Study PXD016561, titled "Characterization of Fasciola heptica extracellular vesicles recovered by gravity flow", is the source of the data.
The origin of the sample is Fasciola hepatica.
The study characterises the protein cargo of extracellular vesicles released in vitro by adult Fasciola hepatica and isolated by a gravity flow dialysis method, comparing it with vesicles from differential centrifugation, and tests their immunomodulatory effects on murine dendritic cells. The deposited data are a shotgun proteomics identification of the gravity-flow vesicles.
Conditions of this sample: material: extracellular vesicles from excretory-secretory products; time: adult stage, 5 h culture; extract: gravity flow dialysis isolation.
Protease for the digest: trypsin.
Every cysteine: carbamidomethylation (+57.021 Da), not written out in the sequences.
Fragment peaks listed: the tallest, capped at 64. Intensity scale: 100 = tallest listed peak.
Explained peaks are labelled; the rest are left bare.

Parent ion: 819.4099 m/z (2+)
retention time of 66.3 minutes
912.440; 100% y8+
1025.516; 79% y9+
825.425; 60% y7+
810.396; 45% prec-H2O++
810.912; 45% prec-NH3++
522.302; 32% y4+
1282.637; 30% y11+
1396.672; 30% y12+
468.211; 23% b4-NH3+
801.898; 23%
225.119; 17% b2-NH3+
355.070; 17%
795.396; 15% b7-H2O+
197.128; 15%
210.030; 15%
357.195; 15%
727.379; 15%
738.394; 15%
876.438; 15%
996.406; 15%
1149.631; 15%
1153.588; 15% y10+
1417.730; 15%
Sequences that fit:
* QLNEQLSSTDAYIR (firm)
Precursor mass error: -0.3 ppm; Share of listed intensity explained: 74%; Taxon: Fasciola hepatica; Measured neutral mass: 1636.805 Da; Order taken from the database: Q1-L2, S8-D10, A11-R14